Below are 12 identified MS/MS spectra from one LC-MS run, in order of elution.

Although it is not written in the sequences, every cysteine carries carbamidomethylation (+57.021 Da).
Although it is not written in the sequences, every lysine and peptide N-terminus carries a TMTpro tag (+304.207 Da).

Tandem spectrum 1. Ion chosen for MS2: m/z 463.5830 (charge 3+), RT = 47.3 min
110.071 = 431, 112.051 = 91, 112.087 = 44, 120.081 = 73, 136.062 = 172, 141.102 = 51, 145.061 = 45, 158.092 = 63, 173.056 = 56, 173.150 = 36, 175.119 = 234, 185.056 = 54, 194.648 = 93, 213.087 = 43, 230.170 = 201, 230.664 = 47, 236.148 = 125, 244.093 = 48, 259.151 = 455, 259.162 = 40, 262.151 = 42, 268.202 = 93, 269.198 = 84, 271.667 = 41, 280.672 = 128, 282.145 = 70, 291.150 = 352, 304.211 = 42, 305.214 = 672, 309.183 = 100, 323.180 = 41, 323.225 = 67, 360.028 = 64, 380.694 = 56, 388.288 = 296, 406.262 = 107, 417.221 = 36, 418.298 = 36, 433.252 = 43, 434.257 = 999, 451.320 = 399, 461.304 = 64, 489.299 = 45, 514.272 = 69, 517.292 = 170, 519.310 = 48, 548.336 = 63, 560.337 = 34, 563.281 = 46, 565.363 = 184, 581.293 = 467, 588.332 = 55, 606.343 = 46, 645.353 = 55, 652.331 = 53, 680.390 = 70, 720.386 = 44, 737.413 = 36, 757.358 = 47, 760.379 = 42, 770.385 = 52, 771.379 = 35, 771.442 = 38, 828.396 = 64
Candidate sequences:
1. EM(ox)AGDNK (firm, 99%)
Mods: oxidation on M2 | Chemical formula: C45[13C]14H99N11[15N]4O20S | Precursor mass error: +0.7 ppm
Annotated peaks: 434.257: b1, 305.214: tag ion, 581.293: b2, 451.320: y1, 565.363: y2, 517.292: b2-CH4SO, 406.262: a1, 680.390: y3, 548.336: y2-NH3, 645.353: b4-CH4SO, 588.332: b3-CH4SO, 652.331: b3, 244.093: internal-AGD, 563.281: b2-H2O, 720.386: y4-NH3, 760.379: b5-CH4SO, 737.413: y4

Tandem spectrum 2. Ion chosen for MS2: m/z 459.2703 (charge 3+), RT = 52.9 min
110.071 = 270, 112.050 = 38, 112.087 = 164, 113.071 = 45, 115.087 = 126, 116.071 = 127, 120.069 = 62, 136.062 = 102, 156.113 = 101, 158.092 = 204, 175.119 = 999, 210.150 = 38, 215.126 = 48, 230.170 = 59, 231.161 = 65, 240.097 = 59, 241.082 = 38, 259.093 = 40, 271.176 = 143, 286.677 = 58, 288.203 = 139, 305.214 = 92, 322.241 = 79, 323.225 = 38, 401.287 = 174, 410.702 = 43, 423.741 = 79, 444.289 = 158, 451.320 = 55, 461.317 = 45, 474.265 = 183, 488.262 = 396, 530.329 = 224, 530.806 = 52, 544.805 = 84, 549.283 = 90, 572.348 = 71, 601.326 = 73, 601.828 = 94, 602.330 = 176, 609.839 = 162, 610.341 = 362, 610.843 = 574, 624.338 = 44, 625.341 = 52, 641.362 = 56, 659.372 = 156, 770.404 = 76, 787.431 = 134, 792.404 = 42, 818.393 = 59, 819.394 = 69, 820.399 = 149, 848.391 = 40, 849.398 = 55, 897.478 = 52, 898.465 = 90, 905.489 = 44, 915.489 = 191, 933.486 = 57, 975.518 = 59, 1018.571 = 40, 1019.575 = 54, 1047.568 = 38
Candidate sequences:
1. RQQEEILR (firm, 99%)
Mods: only the fixed ones | Chemical formula: C52[13C]7H103N17[15N]2O18 | Precursor mass error: -1.0 ppm
Annotated peaks: 175.119: y1, 488.262: b5 2+, 530.329: y4, 158.092: y1-NH3, 915.489: y7, 401.287: y3, 112.087: R-NH3 immonium, 659.372: y5, 271.176: y2-NH3, 288.203: y2, 787.431: y6, 305.214: tag ion, 898.465: y7-NH3, 544.805: b6 2+, 423.741: b4 2+, 770.404: y6-NH3, 572.348: b2-NH3, 231.161: b1 2+, 975.518: b5, 286.677: b2-NH3 2+, 641.362: y5-H2O, 897.478: y7-H2O, 461.317: b1, 259.093: internal-EE, 241.082: internal-EE-H2O

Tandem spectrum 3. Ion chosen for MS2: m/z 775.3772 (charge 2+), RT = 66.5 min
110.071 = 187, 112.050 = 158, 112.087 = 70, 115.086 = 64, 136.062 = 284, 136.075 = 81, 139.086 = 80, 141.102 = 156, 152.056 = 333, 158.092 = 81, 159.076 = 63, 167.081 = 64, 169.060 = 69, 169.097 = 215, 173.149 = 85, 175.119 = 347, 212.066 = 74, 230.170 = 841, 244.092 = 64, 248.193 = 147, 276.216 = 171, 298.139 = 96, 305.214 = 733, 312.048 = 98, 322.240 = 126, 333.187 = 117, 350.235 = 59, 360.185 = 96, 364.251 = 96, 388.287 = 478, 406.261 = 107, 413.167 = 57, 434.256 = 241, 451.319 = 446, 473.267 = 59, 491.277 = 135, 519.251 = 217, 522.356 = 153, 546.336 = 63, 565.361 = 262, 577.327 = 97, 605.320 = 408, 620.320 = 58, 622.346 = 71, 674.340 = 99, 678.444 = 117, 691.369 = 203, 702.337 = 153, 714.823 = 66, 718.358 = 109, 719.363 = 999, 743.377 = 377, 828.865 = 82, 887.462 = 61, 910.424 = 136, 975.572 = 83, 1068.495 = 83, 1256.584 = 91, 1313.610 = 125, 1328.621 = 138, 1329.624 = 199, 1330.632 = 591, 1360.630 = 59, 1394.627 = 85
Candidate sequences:
1. SM(ox)TVYEGESAR (good, 90%)
Mods: oxidation on M2 | Chemical formula: C58[13C]7H105N15[15N]2O24S | Precursor mass error: -1.0 ppm
Annotated peaks: 305.214: tag ion, 743.377: precursor-CH4SO 2+, 175.119: y1, 519.251: y5, 910.424: y8, 333.187: y3, 364.251: a1, 136.075: Y immonium, 158.092: y1-NH3, 112.087: R-NH3 immonium

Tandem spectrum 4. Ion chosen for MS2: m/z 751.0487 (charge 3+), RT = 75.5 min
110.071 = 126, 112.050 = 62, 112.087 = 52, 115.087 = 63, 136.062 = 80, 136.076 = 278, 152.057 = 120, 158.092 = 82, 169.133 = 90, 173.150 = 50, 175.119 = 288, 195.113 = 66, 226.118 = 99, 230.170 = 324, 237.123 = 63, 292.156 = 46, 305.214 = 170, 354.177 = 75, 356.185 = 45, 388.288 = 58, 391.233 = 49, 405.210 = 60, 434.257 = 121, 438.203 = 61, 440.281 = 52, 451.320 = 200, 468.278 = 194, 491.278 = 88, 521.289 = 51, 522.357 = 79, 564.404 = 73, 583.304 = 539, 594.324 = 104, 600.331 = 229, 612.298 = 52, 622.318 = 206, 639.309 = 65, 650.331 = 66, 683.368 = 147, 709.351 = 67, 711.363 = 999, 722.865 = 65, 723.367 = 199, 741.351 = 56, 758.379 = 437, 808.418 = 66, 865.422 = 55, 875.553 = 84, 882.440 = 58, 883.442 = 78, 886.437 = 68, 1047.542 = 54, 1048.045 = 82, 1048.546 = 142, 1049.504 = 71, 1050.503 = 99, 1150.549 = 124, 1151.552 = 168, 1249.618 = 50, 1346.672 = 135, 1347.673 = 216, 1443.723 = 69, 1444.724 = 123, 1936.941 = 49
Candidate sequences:
1. YDQPPPVTYQPQQTER (firm, 99%)
Mods: only the fixed ones | Chemical formula: C94[13C]7H152N24[15N]2O32 | Precursor mass error: +0.1 ppm
Annotated peaks: 711.363: b3, 583.304: b2, 758.379: y6, 175.119: y1, 136.076: Y immonium, 1347.673: y11 M+1, 468.278: b1, 305.214: tag ion, 1151.552: y9 M+1, 683.368: a3, 1346.672: y11, 1150.549: y9, 226.118: internal-QP, 158.092: y1-NH3, 354.177: internal-QPQ, 1049.504: y8, 1443.723: y12, 886.437: y7, 195.113: internal-PP, 808.418: b4, 405.210: y3, 741.351: y6-NH3, 440.281: a1, 112.087: R-NH3 immonium, 1249.618: y10, 391.233: internal-PPPV

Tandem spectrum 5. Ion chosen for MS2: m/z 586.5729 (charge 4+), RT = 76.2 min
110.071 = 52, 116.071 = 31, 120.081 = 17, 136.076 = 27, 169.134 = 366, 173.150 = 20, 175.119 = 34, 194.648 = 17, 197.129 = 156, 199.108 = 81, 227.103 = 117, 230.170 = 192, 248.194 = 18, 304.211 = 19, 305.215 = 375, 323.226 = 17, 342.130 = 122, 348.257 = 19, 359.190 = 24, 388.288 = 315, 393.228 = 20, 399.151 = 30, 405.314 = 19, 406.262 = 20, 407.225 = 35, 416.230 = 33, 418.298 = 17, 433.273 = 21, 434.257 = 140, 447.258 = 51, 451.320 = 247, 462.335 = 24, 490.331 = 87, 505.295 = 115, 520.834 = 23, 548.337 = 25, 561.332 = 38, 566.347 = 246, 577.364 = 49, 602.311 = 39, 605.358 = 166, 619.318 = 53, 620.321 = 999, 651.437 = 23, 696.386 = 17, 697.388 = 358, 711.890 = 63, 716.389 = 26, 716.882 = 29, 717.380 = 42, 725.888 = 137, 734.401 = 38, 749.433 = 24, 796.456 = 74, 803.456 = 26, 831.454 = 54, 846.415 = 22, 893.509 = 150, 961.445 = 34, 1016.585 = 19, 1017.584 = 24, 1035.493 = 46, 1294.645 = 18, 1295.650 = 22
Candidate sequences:
1. EADPEDGKPVMDK (firm, 99%)
Mods: only the fixed ones | Chemical formula: C83[13C]21H170N18[15N]6O33S | Precursor mass error: +0.7 ppm
Annotated peaks: 620.321: b3, 305.215: tag ion, 169.134: internal-PV-CO, 697.388: y3, 451.320: y1, 566.347: y2, 605.358: internal-DGK, 197.129: internal-PV, 893.509: y5, 434.257: b1, 725.888: b8 2+, 342.130: internal-DPE, 227.103: internal-PE, 505.295: b2, 490.331: internal-GK, 199.108: internal-PE-CO, 796.456: y4, 831.454: internal-PEDGK, 447.258: y5 2+, 717.380: b4, 602.311: b3-H2O, 734.401: internal-EDGK, 961.445: b6, 399.151: internal-PEDG, 716.882: b8-H2O 2+, 548.337: y2-H2O, 749.433: y8 2+, 462.335: internal-GK-CO, 846.415: b5, 406.262: a1

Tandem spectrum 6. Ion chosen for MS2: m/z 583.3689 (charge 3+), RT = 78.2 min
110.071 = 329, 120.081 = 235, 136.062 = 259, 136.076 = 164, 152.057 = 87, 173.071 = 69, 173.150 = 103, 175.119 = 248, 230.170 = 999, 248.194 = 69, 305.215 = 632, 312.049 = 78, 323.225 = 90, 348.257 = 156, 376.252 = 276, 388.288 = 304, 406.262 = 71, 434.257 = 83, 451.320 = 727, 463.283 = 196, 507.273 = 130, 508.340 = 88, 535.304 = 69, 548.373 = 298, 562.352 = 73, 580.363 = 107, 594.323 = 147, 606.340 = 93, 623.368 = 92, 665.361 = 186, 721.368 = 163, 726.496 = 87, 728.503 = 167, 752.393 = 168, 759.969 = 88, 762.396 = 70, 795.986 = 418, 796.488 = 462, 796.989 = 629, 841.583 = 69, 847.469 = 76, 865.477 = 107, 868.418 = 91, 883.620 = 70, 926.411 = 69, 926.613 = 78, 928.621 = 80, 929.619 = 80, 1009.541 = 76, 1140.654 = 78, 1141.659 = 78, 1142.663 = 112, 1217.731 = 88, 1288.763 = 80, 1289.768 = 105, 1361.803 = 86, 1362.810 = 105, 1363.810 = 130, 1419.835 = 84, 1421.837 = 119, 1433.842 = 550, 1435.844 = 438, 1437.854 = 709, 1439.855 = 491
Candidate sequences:
1. ASMASLKK (firm, 99%)
Mods: only the fixed ones | Chemical formula: C59[13C]21H141N13[15N]6O20S | Precursor mass error: +0.1 ppm
Annotated peaks: 451.320: y1, 305.215: tag ion, 376.252: b1, 463.283: b2, 665.361: b4, 752.393: b5, 348.257: a1, 594.323: b3, 865.477: b6, 847.469: b6-H2O, 883.620: y2

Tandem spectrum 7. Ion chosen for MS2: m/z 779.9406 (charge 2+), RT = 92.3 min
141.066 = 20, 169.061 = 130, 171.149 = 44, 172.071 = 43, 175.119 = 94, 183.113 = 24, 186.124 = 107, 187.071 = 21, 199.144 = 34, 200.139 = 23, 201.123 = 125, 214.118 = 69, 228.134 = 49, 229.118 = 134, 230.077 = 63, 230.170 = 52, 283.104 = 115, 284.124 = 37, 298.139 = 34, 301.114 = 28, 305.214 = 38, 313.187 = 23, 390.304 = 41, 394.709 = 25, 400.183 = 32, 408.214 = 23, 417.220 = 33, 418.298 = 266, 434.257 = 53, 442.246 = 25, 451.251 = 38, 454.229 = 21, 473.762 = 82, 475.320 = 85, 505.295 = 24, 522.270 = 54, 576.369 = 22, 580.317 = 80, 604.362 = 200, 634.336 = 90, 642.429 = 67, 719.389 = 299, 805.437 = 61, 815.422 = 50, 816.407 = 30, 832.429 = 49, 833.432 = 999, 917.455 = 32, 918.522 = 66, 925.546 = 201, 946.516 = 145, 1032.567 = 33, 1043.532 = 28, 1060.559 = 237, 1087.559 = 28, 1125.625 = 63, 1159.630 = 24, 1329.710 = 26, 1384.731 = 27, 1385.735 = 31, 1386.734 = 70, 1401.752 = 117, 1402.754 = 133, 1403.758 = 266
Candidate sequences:
1. EAEPGELGIALR (good, 90%)
Mods: only the fixed ones | Chemical formula: C62[13C]7H116N16[15N]2O22 | Precursor mass error: -1.3 ppm
Annotated peaks: 925.546: y9, 175.119: y1, 634.336: b3, 642.429: y6, 1125.625: y11, 434.257: b1, 305.214: tag ion, 917.455: b6, 1087.559: b8, 505.295: b2

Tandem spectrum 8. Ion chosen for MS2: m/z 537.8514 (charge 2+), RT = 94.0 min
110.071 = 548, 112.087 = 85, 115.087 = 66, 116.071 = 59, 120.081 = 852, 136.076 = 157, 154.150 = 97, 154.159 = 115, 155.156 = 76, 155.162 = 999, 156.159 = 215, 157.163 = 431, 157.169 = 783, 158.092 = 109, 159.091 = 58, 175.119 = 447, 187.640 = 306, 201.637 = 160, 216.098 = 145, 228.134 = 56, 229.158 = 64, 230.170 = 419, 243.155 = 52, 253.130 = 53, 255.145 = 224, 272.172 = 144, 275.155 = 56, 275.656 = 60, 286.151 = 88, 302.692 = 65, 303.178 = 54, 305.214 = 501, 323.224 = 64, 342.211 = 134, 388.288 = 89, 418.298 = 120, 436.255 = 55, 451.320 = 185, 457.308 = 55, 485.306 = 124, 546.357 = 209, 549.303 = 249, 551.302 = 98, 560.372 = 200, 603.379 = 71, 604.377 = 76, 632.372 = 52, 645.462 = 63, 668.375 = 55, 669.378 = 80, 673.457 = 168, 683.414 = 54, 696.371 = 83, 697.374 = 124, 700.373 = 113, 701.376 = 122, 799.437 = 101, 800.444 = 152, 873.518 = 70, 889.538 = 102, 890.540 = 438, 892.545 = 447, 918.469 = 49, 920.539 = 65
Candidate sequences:
1. LAALVQR (good, 90%)
Mods: only the fixed ones | Chemical formula: C42[13C]7H88N12[15N]2O12 | Precursor mass error: +0.1 ppm
Annotated peaks: 305.214: tag ion, 175.119: y1, 560.372: b3, 673.457: b4, 418.298: b1, 158.092: y1-NH3, 286.151: y2-NH3, 112.087: R-NH3 immonium, 645.462: a4, 303.178: y2

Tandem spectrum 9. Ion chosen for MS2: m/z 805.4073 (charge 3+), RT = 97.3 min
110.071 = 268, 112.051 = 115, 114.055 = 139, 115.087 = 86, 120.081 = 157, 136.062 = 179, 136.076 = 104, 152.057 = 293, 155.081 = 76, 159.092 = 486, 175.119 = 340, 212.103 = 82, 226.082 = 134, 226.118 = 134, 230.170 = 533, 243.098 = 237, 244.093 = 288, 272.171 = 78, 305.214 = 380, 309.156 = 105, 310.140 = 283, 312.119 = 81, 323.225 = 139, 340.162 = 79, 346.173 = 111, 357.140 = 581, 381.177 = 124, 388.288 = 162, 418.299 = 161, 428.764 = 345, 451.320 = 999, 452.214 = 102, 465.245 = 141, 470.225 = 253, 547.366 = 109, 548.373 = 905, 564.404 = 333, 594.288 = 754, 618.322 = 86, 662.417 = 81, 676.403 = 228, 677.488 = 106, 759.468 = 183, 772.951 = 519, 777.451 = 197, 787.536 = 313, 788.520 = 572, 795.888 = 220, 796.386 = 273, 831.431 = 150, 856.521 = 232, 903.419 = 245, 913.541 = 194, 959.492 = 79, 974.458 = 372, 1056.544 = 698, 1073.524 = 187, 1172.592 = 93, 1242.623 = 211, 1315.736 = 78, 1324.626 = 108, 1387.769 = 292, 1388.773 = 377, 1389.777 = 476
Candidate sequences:
1. CEPPDAVVWPQNVEQVSR (firm, 99%)
Mods: only the fixed ones | Chemical formula: C99[13C]7H165N27[15N]2O33S | Precursor mass error: -0.8 ppm
Annotated peaks: 594.288: b2, 1056.544: y9, 159.092: W immonium, 305.214: tag ion, 974.458: b6, 175.119: y1, 310.140: internal-PPD, 903.419: b5, 1242.623: y10, 1073.524: b7, 831.431: y7, 465.245: b1, 381.177: internal-PPDA, 1172.592: b8, 618.322: y5, 340.162: internal-PQN, 959.492: y8

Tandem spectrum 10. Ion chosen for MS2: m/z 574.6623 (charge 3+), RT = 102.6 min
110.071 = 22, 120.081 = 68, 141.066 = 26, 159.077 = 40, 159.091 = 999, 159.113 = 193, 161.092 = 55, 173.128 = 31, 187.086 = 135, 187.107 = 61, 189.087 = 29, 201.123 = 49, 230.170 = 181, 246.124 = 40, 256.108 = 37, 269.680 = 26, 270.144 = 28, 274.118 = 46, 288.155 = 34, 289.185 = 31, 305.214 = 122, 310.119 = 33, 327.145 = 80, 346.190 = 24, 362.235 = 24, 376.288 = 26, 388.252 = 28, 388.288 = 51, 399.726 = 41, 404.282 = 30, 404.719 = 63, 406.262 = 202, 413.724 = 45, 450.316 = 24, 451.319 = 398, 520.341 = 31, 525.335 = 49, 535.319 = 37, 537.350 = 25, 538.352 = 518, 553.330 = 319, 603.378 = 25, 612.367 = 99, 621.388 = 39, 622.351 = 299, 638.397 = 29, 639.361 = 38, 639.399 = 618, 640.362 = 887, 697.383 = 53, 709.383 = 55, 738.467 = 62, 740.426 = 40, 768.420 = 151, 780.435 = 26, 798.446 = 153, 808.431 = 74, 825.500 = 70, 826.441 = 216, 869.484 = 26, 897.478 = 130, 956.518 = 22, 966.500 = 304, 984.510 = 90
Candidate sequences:
1. TFSWASVTSK (firm, 99%)
Mods: only the fixed ones | Chemical formula: C67[13C]14H126N14[15N]4O22 | Precursor mass error: +0.3 ppm
Annotated peaks: 159.091: W immonium, 640.362: b3, 639.399: y3, 538.352: y2, 451.319: y1, 553.330: b2, 966.500: b6-H2O, 622.351: b3-H2O, 826.441: b4, 406.262: b1, 159.113: internal-SV-CO, 798.446: a4, 897.478: b5, 305.214: tag ion, 612.367: a3, 984.510: b6, 808.431: b4-H2O, 825.500: y5, 120.081: F immonium, 738.467: y4, 187.107: internal-SV, 161.092: internal-TS-CO, 201.123: internal-VT, 525.335: a2, 274.118: internal-SW, 246.124: internal-SW-CO, 159.077: internal-AS, 621.388: y3-H2O, 535.319: b2-H2O, 256.108: internal-SW-H2O, 288.155: internal-SVT, 173.128: internal-VT-CO, 520.341: y2-H2O, 189.087: internal-TS, 270.144: internal-SVT-H2O, 141.066: internal-AS-H2O, 869.484: a5, 269.680: y2 2+, 956.518: a6

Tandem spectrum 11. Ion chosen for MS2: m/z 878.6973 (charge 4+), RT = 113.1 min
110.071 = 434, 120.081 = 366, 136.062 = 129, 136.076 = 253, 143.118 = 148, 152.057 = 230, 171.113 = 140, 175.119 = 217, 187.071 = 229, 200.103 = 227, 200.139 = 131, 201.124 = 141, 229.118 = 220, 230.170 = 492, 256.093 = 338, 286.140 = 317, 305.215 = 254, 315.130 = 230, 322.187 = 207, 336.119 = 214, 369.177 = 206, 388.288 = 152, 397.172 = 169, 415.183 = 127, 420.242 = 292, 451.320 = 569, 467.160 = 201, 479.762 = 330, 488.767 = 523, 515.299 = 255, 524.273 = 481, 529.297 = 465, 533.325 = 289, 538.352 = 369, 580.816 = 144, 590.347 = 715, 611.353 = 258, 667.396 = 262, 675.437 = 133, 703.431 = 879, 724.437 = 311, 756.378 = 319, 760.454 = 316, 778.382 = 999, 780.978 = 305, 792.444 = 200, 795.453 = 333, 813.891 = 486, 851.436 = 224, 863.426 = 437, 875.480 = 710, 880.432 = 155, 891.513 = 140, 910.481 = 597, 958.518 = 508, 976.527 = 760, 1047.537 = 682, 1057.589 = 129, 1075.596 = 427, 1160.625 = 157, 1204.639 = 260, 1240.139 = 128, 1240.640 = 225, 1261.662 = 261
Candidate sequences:
1. DLGLGDTVEGLDAQVVNGYMIHDQESK (good, 90%)
Mods: only the fixed ones | Chemical formula: C139[13C]14H245N35[15N]4O52S | Precursor mass error: -5.6 ppm
Annotated peaks: 703.431: b4, 976.527: b7, 590.347: b3, 875.480: b6, 1047.537: y6, 910.481: y5, 451.320: y1, 958.518: b7-H2O, 524.273: y6 2+, 110.071: H immonium, 1075.596: b8, 538.352: y2, 795.453: y4, 756.378: y10 2+, 286.140: internal-LGD, 760.454: b5, 420.242: b1, 533.325: b2, 667.396: y3, 1261.662: b10, 1204.639: b9, 305.215: tag ion, 136.076: Y immonium, 315.130: internal-DAQ, 187.071: internal-EG, 200.103: internal-AQ, 229.118: internal-VE, 1160.625: y7, 143.118: internal-LG-CO, 580.816: y7 2+, 201.124: internal-TV, 171.113: internal-LG, 675.437: a4, 1057.589: b8-H2O, 415.183: internal-EGLD

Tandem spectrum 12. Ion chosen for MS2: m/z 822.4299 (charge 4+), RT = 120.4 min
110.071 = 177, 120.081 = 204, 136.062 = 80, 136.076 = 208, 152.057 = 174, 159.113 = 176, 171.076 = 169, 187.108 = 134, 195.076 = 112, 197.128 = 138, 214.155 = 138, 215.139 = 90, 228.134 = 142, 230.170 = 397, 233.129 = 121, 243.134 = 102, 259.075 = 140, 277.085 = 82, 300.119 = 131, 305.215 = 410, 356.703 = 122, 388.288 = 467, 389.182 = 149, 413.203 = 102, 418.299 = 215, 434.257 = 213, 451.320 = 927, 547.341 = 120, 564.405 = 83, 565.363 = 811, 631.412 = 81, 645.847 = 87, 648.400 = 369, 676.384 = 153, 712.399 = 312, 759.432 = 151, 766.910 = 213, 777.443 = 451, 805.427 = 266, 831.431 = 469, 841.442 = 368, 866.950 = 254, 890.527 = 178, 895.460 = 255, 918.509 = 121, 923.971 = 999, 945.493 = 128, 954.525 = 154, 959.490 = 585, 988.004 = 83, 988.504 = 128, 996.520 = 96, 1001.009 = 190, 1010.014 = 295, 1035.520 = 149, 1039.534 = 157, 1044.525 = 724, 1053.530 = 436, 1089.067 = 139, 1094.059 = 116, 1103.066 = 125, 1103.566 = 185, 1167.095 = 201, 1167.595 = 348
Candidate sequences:
1. ELEEISERLEEAGGATSVQIEM(ox)NK (firm, 99%)
Mods: oxidation on M22 | Chemical formula: C126[13C]14H234N32[15N]4O51S | Precursor mass error: +0.3 ppm
Annotated peaks: 923.971: b14 2+, 451.320: y1, 565.363: y2, 1044.525: b17-H2O 2+, 959.490: b15 2+, 831.431: b11 2+, 777.443: y4-CH4SO, 1053.530: b17 2+, 305.215: tag ion, 648.400: y3-CH4SO, 841.442: y4, 1167.595: b19 2+ M+1, 712.399: y3, 1010.014: b16 2+, 805.427: b4, 895.460: b13 2+, 866.950: b12 2+, 766.910: b10 2+, 434.257: b1, 1167.095: b19 2+, 1001.009: b16-H2O 2+, 1103.566: b18 2+ M+1, 890.527: y5-CH4SO, 159.113: internal-SV-CO, 954.525: y5, 676.384: b3, 228.134: internal-VQ, 259.075: internal-EM(ox)-H2O, 187.108: internal-SV, 1103.066: b18 2+, 356.703: y3 2+, 918.509: b5, 547.341: b2, 1094.059: b18-H2O 2+, 243.134: internal-LE, 215.139: internal-LE-CO, 645.847: b8 2+, 277.085: internal-EM(ox)

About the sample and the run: Organism of origin: Homo sapiens. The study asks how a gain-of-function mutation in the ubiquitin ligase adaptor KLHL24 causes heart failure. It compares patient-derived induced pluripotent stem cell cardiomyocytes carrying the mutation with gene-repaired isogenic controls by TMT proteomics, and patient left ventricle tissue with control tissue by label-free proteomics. Enzyme used for proteolysis: trypsin. Spectra were acquired by HCD fragmentation; the instrument was Orbitrap Exploris 480.